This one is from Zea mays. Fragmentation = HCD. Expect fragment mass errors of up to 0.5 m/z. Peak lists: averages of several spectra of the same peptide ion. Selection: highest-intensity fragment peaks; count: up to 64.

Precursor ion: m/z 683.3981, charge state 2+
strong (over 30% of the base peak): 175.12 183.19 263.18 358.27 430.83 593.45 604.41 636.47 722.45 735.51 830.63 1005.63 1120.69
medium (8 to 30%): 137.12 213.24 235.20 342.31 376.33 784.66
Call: AVIDHGAVPIFVK [90%]
Calculated mass: 1364.7816 Da
Cleavages seen: 4 of 12
Residues whose order the peaks leave open: A1-H5, A7-P9, I10-F11, V12-K13
Ion assignments:
ion	m/z
y3-NH3	376.33
b9 2+	430.83
b6	593.45
y8	830.63
b11	1120.69